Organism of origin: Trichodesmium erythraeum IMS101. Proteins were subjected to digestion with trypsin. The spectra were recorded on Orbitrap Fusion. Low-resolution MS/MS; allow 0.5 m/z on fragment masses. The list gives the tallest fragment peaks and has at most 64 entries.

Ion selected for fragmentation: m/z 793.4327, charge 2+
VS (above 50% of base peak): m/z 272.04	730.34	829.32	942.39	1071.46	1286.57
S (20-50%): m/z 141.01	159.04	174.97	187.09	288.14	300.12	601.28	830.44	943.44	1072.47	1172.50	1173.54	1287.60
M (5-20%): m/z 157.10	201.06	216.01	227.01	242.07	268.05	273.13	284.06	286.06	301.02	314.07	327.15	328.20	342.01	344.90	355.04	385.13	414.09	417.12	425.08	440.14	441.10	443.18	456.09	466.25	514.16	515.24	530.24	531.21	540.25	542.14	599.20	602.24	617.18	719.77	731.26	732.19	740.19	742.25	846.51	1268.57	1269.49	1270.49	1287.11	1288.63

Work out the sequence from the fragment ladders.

The precursor sits at m/z 793.4327 with charge 2+, so the neutral mass is 1584.851 Da.

y ladder as read from the C-terminus, with water plus a proton (19.018) as the base:
y1 174.97: +155.95 = R
y2 288.14: +113.17 = L/I
y3 417.12: +128.98 = E
y4 530.24: +113.12 = L/I
y5 601.28: +71.04 = A
y6 730.34: +129.06 = E
y7 829.32: +98.98 = V
y8 942.39: +113.07 = L/I
y9 1071.46: +129.07 = E
y10 1172.50: +101.04 = T
y11 1286.57: +114.07 = N
The gap from the last y ion to the whole peptide (MH+) is 299.29, which corresponds to a gap (could be L/I + W, in either order)

Here is the b series, read from the N-terminus and starting from a proton (1.007):
b2 300.12: +299.11 = a gap (could be L/I + W, in either order)
b3 414.09: +113.97 = N
b4 515.24: +101.15 = T

These singly charged ions give only part of the sequence: {299.11}NTELVEALELR. L is written for L/I.

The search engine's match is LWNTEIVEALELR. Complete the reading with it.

299.11 Da is LW, whose residues add up to 299.163.
Total: 1584.851 Da calculated, 1584.851 Da from the precursor.

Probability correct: 0.99
Ions assigned: 174.97 is y1, 288.14 is y2, 417.12 is y3, 530.24 is y4, 601.28 is y5, 730.34 is y6, 829.32 is y7, 942.39 is y8, 1071.46 is y9, 1172.50 is y10, 1286.57 is y11, 300.12 is b2, 414.09 is b3, 515.24 is b4, 157.10 is y1-H2O, 1268.57 is y11-H2O, 740.19 is b6-NH3, 272.04 is a2, 159.04 is imm(W), 602.24 is y5 13C, 731.26 is y6 13C, 830.44 is y7 13C, 943.44 is y8 13C, 1072.47 is y9 13C, 1173.54 is y10 13C